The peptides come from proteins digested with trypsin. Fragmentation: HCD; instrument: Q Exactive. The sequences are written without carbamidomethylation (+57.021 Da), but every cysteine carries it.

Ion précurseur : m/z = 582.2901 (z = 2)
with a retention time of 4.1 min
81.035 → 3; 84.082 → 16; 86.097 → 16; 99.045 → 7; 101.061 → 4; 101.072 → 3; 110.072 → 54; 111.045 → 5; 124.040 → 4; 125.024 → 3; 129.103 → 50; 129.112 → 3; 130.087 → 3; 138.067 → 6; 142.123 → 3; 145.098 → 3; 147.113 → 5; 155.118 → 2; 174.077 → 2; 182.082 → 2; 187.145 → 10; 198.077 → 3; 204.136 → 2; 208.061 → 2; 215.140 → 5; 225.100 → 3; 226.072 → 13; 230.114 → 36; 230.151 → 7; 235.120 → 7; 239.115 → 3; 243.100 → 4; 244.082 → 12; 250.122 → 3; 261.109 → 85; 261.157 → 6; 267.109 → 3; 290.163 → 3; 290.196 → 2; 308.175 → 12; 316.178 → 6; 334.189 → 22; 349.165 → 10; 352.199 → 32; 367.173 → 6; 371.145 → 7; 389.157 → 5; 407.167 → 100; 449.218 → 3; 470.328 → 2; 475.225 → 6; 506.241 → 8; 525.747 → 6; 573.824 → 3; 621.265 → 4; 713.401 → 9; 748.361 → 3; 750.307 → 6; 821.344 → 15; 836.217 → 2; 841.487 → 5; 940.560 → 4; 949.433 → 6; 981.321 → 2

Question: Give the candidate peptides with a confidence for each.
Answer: ITKAEDGGMGGK [secure, 99%]

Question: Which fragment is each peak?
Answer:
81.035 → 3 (unknown); 84.082 → 16 (imm(K-17)); 86.097 → 16 (imm(L/I)); 99.045 → 7 (unknown); 101.061 → 4 (unknown); 101.072 → 3 (unknown); 110.072 → 54 (unknown); 111.045 → 5 (unknown); 124.040 → 4 (unknown); 125.024 → 3 (unknown); 129.103 → 50 (y_1-18); 129.112 → 3 (unknown); 130.087 → 3 (y_1-17); 138.067 → 6 (unknown); 142.123 → 3 (unknown); 145.098 → 3 (unknown); 147.113 → 5 (y_1); 155.118 → 2 (unknown); 174.077 → 2 (unknown); 182.082 → 2 (unknown); 187.145 → 10 (a_2); 198.077 → 3 (unknown); 204.136 → 2 (y_2); 208.061 → 2 (unknown); 215.140 → 5 (b_2); 225.100 → 3 (unknown); 226.072 → 13 (unknown); 230.114 → 36 (unknown); 230.151 → 7 (unknown); 235.120 → 7 (unknown); 239.115 → 3 (unknown); 243.100 → 4 (unknown); 244.082 → 12 (unknown); 250.122 → 3 (unknown); 261.109 → 85 (unknown); 261.157 → 6 (y_3); 267.109 → 3 (unknown); 290.163 → 3 (unknown); 290.196 → 2 (unknown); 308.175 → 12 (unknown); 316.178 → 6 (unknown); 334.189 → 22 (unknown); 349.165 → 10 (unknown); 352.199 → 32 (unknown); 367.173 → 6 (unknown); 371.145 → 7 (unknown); 389.157 → 5 (unknown); 407.167 → 100 (unknown); 449.218 → 3 (y_5); 470.328 → 2 (unknown); 475.225 → 6 (y_10^2); 506.241 → 8 (y_6); 525.747 → 6 (y_11^2); 573.824 → 3 (unknown); 621.265 → 4 (y_7); 713.401 → 9 (unknown); 748.361 → 3 (unknown); 750.307 → 6 (y_8); 821.344 → 15 (y_9); 836.217 → 2 (unknown); 841.487 → 5 (unknown); 940.560 → 4 (unknown); 949.433 → 6 (y_10); 981.321 → 2 (unknown)

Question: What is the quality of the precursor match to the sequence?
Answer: The error is +0.4 ppm, given a calculated m/z of 582.2899.

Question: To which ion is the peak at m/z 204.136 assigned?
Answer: For m/z 204.136, the assignment is y_2: the last 2 residues (GK), charge 1+.

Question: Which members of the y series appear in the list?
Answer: y1, y2, y3, y5, y6, y7, y8, y9, y10 and y11.